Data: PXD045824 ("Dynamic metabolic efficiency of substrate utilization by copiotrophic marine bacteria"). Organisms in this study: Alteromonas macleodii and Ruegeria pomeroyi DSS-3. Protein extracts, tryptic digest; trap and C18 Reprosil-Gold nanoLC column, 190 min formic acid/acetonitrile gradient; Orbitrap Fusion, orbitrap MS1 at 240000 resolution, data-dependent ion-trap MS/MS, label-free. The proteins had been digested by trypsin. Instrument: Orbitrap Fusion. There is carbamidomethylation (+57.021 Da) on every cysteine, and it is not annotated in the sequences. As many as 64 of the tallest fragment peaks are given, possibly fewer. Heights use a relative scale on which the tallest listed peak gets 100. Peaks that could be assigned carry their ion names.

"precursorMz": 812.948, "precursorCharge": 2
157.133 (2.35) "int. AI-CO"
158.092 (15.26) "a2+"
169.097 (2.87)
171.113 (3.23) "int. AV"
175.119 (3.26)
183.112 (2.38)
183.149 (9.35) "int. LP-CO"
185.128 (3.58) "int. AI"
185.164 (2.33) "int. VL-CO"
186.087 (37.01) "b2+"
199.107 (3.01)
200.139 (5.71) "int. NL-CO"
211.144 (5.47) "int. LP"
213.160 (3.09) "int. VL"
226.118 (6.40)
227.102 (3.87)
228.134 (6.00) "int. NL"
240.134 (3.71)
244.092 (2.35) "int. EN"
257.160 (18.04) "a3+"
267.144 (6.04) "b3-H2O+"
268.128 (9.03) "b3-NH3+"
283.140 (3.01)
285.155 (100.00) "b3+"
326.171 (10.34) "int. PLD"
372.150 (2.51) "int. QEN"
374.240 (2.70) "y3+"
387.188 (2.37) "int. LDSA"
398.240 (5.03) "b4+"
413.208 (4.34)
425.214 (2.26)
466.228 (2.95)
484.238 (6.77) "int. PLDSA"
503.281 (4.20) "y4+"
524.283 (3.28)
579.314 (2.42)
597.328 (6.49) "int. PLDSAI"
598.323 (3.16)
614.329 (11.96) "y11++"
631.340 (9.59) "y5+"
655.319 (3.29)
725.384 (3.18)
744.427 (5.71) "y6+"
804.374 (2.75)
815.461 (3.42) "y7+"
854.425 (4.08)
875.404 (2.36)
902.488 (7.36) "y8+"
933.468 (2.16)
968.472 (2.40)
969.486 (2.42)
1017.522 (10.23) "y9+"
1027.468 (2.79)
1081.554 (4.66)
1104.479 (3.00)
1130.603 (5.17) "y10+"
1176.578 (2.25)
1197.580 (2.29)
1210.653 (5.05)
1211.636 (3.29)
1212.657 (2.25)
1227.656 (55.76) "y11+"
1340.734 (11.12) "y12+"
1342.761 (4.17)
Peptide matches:
1. NAVLPLDSAIQENLK: 0.99
Modifications: none
Molecular formula: C71H121N19O24
From protein: RNA polymerase sigma factor RpoD (rpoD, Q5LSL7)
Taxon: Ruegeria pomeroyi
Residues the ladder does not order: N1-A2, N13-K15